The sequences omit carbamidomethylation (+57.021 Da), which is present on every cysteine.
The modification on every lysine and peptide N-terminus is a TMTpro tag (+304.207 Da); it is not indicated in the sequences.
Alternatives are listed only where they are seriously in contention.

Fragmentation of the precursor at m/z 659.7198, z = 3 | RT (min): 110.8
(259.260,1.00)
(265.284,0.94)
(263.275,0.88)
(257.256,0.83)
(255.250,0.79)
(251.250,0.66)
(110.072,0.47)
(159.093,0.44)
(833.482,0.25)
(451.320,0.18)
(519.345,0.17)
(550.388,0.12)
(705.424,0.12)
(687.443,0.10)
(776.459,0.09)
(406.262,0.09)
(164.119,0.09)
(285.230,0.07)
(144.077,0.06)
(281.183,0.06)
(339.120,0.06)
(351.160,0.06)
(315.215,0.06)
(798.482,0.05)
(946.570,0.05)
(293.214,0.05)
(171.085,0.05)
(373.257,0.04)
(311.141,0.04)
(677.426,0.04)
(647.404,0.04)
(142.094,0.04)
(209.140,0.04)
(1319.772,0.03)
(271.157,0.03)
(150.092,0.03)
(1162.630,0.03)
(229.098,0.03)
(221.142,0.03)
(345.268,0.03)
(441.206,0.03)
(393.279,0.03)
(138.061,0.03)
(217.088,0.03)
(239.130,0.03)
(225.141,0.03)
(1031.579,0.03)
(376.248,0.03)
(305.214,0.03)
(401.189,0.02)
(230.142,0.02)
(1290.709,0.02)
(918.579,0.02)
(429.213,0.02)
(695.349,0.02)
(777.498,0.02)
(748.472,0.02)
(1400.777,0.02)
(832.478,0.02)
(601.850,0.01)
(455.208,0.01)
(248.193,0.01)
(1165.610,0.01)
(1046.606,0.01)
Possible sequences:
1) TLWAGLTDQHVK (very strong)
Chemical formula: C78[13C]14H147N19[15N]4O24
Monoisotopic mass: 1976.1340 Da
Mass error: +1.8 ppm
Matched intensity: 26%
Bonds covered: 10 of 11
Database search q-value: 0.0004
Measured neutral mass: 1976.138 Da
Specificity: one end was not made by the enzyme
Stretches of unproven order: T7-D8
Interpreted peaks: 110.072 [imm H], 159.093 [imm W], 305.214 [cleaved tag], 406.262 [b1+], 451.320 [y1+], 519.345 [b2+], 550.388 [y2+], 677.426 [a3+], 687.443 [y3+], 705.424 [b3+], 776.459 [b4+], 798.482 [y4-NH3+], 833.482 [b5+], 946.570 [b6+], 1031.579 [y6+], 1162.630 [b8+], 1290.709 [b9+]

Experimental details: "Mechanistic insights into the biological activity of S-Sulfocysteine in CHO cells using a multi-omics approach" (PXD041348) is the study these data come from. The sample under study is from Cricetulus griseus. Sample conditions: run type: fraction series; strain: CHO-K1 GS; material: cells; extract: tryptic peptides, high pH reversed-phase fraction; fraction: fraction 4. Proteolysis: trypsin. The spectra were recorded on timsTOF Pro.